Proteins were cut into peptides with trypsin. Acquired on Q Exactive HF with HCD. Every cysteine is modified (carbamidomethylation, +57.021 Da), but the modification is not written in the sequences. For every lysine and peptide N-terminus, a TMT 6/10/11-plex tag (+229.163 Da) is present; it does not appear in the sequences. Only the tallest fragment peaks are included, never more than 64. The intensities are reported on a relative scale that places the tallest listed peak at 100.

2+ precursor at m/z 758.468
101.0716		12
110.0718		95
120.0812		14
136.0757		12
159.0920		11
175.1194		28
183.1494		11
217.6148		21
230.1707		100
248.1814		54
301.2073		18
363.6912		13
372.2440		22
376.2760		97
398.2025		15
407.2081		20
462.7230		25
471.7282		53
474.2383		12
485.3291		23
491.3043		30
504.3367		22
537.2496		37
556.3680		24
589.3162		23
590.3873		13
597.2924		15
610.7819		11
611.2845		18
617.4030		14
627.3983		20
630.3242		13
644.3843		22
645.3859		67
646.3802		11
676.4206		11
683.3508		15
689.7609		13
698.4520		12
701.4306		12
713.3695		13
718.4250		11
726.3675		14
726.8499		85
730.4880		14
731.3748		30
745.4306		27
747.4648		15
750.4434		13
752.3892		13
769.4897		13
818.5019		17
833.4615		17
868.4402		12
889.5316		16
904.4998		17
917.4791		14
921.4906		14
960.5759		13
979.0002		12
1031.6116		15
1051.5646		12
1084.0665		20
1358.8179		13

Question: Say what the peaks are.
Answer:
376.28 → y(1) +K
504.34 → y(2) +Q
676.42 → y(4) +AT
747.46 → y(5) +A
818.50 → y(6) +A
889.53 → y(7) +A
960.58 → y(8) +A
1031.61 → y(9) +A
301.21 → b(1) +A
372.24 → b(2) +A
485.33 → b(3) +L
556.37 → b(4) +A
627.40 → b(5) +A
698.45 → b(6) +A
769.49 → b(7) +A
101.07 → imm. Q
230.17 → whole tag

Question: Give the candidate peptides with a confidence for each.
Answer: AALAAAAAATQK
Match probability: 0.99
Competing matches: none found

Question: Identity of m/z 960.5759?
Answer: At m/z 960.5759: y(8), corresponding to the last 8 residues (AAAAATQK), charge 1+.